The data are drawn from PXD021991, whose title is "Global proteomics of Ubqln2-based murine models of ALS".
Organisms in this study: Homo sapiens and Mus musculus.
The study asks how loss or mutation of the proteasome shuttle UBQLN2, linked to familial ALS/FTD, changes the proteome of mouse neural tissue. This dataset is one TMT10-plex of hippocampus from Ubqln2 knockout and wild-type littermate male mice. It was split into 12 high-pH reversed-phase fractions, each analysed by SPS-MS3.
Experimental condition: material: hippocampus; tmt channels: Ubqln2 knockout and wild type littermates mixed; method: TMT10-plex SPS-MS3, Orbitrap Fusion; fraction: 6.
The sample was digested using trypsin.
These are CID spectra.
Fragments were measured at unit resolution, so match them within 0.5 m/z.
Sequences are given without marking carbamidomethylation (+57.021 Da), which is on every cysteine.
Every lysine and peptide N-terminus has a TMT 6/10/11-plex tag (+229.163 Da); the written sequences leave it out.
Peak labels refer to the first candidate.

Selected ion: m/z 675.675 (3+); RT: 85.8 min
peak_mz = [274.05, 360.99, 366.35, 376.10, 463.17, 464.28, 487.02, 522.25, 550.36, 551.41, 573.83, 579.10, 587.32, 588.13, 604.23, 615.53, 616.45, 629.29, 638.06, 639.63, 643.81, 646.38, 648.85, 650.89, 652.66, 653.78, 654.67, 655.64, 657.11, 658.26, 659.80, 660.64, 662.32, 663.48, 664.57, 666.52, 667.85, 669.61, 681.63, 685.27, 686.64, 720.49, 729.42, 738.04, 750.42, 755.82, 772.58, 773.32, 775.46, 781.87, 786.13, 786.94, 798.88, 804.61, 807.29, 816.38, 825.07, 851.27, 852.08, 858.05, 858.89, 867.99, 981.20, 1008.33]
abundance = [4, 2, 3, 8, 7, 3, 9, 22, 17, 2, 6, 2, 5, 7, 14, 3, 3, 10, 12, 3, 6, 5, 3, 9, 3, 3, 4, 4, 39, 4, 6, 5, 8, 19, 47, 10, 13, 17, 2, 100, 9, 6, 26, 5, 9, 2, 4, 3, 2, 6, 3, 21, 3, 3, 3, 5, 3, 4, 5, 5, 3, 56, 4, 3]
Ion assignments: y1 = 376.10 | y2 = 463.17 | y2 13C = 464.28 | b6++ = 487.02 | b7++ = 522.25 | y3 = 550.36 | y3 13C = 551.41 | b9-H2O++ = 629.29 | b9++ = 638.06 | y4 = 663.48 | precursor-H2O+++ = 669.61 | b11-H2O++ = 729.42 | y5 = 750.42 | b12++ = 781.87
Assignment: DNDHFNAMTSLSSK
Probability: 0.99
Modifications: only the fixed ones
Formula: C80[13C]8H139N21[15N]2O29S
Theoretical neutral mass: 2024.0039 Da
Explained intensity: 26%
Backbone bonds with an ion: 7 of 13
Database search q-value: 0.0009